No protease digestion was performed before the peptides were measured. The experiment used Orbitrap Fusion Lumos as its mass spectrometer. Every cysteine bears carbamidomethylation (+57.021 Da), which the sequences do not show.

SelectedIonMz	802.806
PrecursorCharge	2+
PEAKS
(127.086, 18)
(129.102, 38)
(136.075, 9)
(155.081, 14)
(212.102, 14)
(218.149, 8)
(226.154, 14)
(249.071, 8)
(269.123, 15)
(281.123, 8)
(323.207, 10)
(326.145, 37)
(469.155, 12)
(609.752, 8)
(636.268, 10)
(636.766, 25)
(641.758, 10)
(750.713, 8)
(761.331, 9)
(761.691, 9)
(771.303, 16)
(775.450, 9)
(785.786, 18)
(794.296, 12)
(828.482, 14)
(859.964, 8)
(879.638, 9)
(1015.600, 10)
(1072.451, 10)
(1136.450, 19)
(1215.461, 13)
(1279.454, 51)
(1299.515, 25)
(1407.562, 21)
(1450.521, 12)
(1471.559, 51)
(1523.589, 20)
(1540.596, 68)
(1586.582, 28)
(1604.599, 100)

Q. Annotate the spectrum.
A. y2 = 249.071, y4 = 469.155, y13 = 1279.454, y16 = 1450.521, b2 = 155.081, b3 = 212.102, b4 = 269.123, b5 = 326.145, b10 = 761.331, b14 = 1136.450, b15 = 1299.515, b17 = 1471.559, y13-64 = 1215.461, b14-64 = 1072.451, b17-64 = 1407.562, a2 = 127.086, prec-17(2+) = 794.296, prec = 1604.599, immonium Y = 136.075

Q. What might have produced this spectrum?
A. {"GPGGGPGGSHM[+15.9949]GGNYGDD": "near certain"}

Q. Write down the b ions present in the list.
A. b2, b3, b4, b5, b10, b14, b15 and b17.